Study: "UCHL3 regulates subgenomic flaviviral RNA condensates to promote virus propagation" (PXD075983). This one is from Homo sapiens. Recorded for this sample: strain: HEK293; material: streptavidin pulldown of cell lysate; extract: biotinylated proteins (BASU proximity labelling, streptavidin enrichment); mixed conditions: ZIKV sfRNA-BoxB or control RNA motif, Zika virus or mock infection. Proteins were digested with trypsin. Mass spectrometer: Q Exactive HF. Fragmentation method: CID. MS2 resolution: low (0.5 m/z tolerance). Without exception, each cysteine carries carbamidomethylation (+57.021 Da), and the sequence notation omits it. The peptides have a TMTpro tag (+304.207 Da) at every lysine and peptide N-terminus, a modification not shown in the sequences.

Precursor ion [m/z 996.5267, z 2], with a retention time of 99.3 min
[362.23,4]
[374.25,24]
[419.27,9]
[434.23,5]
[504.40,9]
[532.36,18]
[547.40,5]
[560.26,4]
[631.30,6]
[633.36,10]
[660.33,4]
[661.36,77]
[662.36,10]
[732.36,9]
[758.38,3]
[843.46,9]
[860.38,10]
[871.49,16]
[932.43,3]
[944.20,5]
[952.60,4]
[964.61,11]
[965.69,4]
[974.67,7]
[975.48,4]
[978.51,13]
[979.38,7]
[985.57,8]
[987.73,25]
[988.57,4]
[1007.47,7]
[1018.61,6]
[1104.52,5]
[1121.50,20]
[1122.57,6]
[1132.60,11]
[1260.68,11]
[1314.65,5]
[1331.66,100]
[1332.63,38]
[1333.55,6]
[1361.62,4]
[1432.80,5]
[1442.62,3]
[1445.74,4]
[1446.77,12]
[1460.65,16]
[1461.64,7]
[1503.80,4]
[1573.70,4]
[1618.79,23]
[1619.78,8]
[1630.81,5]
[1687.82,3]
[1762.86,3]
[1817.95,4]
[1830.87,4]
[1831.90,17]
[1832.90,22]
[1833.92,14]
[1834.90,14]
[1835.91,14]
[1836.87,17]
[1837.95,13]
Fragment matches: y_3 374.25, y_5 560.26, y_6 631.30, y_7 732.36, y_8 860.38, y_9 1007.47, y_10 1121.50, y_12 1331.66, y_13 1460.65, y_14 1573.70, y_15 1630.81, b_1 362.23, b_2 419.27, b_3 532.36, b_4 661.36, b_5 758.38, b_6 871.49, b_7 985.57, b_8 1132.60, b_9 1260.68, b_10 1361.62, b_11 1432.80, b_12 1503.80, b_13 1618.79, b_15 1817.95, y_12-NH3 1314.65, y_13-H2O 1442.62, a_4 633.36, a_6 843.46, a_3 or y_9++ 504.40, parent-H2O++ 987.73, b_4 iso1 662.36, y_10 iso1 1122.57, y_12 iso1 1332.63, y_13 iso1 1461.64, b_13 iso1 1619.78
Shortlist: {"GGLEPINFQTAADQAR": "near certain"}
Modified residues: only the fixed ones | Elemental formula: C80[13C]7H139N23[15N]2O28 | Matched intensity: 70% | Bonds covered: 14 of 15 | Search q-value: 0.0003 | Protein's organism: Gallus gallus | Order not shown by the fragments: Q14-A15